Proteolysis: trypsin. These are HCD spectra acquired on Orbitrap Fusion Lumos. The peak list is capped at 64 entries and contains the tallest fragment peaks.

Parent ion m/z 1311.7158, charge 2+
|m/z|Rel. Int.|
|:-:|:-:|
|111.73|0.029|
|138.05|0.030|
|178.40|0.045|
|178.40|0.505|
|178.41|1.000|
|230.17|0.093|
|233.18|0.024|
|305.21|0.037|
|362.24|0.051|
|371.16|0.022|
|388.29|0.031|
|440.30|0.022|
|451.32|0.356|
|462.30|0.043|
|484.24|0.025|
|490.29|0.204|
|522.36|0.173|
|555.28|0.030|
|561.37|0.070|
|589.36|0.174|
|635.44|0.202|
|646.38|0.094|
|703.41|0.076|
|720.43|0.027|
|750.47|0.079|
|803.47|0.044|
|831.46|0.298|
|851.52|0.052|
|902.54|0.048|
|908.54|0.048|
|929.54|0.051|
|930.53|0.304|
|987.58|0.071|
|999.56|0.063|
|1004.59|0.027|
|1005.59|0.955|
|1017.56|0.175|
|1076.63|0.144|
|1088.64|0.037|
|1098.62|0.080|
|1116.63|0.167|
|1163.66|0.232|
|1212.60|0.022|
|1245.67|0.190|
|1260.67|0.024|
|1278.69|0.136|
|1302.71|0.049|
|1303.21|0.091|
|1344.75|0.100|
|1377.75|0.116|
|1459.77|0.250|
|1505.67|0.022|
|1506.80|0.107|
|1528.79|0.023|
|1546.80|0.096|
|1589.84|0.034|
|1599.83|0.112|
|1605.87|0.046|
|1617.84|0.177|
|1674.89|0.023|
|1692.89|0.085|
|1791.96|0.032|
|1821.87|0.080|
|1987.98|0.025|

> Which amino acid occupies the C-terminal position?
K, lysine.

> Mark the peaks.
451.32	y1 +K(tmtpro)
522.36	y2 +A
635.44	y3 +L
750.47	y4 +D
851.52	y5 +T
908.54	y6 +G
1005.59	y7 +P
1076.63	y8 +A
1163.66	y9 +S
1278.69	y10 +D
1377.75	y11 +V
1506.80	y12 +E
1605.87	y13 +V
1692.89	y14 +S
1791.96	y15 +V
362.24	b1 +(tmtpro)-G
490.29	b2 +Q
589.36	b3 +V
646.38	b4 +G
703.41	b5 +G
831.46	b6 +Q
930.53	b7 +V
1017.56	b8 +S
1116.63	b9 +V
1245.67	b10 +E
1344.75	b11 +V
1459.77	b12 +D
1546.80	b13 +S
1617.84	b14 +A
1987.98	b18
987.58	y7-18
1260.67	y10-18
1674.89	y14-18
999.56	b8-18
1098.62	b9-18
1528.79	b13-18
1599.83	b14-18
462.30	a2
561.37	a3
803.47	a6
902.54	a7
1088.64	a9
1589.84	a14
1302.71	parent-18^2
1303.21	parent-17^2
371.16	internal DSAP
484.24	internal PGTDL
555.28	internal PGTDLA
305.21	whole tag

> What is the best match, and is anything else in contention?
(tmtpro)-GQVGGQVSVEVDSAPGTDLAK(tmtpro)
Estimated confidence: high

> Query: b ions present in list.
b1, b2, b3, b4, b5, b6, b7, b8, b9, b10, b11, b12, b13, b14 and b18.